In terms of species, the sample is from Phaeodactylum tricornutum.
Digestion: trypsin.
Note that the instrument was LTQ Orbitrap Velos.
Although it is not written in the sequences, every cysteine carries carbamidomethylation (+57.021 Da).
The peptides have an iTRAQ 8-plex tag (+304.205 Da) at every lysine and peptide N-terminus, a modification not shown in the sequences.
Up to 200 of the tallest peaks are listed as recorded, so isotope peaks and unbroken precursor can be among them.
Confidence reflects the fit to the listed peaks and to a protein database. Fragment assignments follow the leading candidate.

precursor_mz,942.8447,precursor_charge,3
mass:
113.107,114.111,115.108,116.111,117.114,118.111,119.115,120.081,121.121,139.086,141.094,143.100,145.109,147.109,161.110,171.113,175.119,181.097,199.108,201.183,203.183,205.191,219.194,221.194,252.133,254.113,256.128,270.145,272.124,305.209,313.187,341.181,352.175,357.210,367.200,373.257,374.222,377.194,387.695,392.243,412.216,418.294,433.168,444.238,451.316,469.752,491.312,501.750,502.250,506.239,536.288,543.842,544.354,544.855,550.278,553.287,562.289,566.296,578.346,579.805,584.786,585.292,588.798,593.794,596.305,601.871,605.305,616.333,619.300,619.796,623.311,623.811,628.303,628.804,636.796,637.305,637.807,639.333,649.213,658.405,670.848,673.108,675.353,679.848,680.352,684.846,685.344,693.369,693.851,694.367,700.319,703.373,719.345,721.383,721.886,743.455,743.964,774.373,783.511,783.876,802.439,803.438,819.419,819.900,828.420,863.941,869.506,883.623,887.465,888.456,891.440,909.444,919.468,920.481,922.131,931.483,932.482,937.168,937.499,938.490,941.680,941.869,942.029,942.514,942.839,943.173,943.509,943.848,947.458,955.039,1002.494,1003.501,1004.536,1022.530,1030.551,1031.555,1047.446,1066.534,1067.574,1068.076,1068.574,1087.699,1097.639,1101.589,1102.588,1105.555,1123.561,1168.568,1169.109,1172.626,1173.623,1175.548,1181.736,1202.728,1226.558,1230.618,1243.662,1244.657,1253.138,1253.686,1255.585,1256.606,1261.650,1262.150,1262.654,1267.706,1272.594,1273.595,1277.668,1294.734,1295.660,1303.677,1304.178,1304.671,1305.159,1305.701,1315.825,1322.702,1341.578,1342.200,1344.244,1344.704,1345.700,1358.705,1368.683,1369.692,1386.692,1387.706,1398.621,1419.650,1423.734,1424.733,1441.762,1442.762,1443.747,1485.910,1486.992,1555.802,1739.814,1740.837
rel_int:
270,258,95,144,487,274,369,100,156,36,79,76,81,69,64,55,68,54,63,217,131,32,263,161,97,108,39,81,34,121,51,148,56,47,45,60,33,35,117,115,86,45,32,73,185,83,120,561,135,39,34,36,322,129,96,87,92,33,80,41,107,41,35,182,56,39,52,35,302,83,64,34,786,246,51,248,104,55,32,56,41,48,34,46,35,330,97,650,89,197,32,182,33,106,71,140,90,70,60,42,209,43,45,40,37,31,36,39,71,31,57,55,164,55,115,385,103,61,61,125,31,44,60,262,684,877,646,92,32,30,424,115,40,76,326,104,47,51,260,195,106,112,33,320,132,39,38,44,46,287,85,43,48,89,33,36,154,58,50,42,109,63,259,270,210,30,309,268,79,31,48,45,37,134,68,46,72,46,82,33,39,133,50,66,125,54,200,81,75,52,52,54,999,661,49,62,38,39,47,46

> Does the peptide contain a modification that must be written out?
Negative.

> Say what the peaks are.
451.316 -> y1+, 883.623 -> y2+, 1087.699 -> y4+, 544.354 -> y4++, 1202.728 -> y5+, 601.871 -> y5++, 1315.825 -> y6+, 658.405 -> y6++, 1485.910 -> y8+, 743.455 -> y8++, 1067.574 -> y13++, 392.243 -> b1+, 491.312 -> b2+, 578.346 -> b3+, 693.369 -> b4+, 919.468 -> b6+, 1066.534 -> b7+, 1226.558 -> b8+, 1341.578 -> b9+, 1398.621 -> b10+, 1739.814 -> b13+, 675.353 -> b4-H2O+, 937.168 -> p-NH3+++, 942.839 -> p+++, 305.209 -> intact tag, 113.107 -> reporter, 114.111 -> reporter, 115.108 -> reporter, 116.111 -> reporter, 117.114 -> reporter, 118.111 -> reporter, 119.115 -> reporter, 121.121 -> reporter, 544.855 -> y4++ isotope, 694.367 -> b4+ isotope, 937.499 -> p-NH3+++ isotope, 943.173 -> p+++ isotope, 943.509 -> p+++ 2nd isotope, 943.848 -> p+++ 3rd isotope, 1068.076 -> y13++ isotope, 1068.574 -> y13++ 2nd isotope

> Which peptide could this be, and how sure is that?
1. SVSDPEFCDGLIDGFKK (99%)

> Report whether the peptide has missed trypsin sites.
Missed after K16; count 1.

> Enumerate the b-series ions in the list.
b1, b2, b3, b4, b6, b7, b8, b9, b10 and b13.